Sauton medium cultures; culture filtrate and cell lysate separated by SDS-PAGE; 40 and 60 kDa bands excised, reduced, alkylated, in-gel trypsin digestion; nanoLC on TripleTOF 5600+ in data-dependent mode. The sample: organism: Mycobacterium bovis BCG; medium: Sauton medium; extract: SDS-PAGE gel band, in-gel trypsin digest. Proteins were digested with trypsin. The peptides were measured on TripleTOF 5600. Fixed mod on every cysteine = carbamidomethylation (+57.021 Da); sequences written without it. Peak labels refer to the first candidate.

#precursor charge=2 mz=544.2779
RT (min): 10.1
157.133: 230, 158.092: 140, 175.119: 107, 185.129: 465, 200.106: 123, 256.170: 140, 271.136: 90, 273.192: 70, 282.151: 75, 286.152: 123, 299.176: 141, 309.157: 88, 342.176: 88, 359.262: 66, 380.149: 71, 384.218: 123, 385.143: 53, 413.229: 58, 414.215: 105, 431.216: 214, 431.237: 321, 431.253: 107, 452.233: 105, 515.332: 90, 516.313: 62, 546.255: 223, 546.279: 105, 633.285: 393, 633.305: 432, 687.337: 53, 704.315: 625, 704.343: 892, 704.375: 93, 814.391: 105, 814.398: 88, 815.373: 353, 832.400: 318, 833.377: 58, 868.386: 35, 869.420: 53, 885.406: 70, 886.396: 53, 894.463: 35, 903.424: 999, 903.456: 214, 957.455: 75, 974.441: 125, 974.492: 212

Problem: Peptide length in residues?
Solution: 10 residues.

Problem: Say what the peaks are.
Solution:
| m/z | ion |
|---|---|
| 157.133 | a2 |
| 158.092 | y1-NH3 |
| 175.119 | y1 |
| 185.129 | b2 |
| 256.170 | b3 |
| 286.152 | y2-NH3 |
| 342.176 | AAQA internal |
| 384.218 | b4 |
| 413.229 | y3-H2O |
| 414.215 | y3-NH3 |
| 431.237 | y3 |
| 546.255 | y4 |
| 633.305 | y5 |
| 704.343 | y6 |
| 814.391 | y7-H2O |
| 815.373 | y7-NH3 |
| 832.400 | y7 |
| 885.406 | y8-H2O |
| 886.396 | y8-NH3 |
| 903.424 | y8 |
| 957.455 | y9-NH3 |

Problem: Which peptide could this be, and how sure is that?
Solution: IAAQASDQQR 99%

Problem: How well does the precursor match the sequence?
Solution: The computed m/z is 544.2782; the error is therefore -0.5 ppm.

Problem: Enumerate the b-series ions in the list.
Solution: b2, b3 and b4.

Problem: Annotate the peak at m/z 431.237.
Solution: Assignment for m/z 431.237: y3, i.e. the last 3 residues (QQR), charge 1+.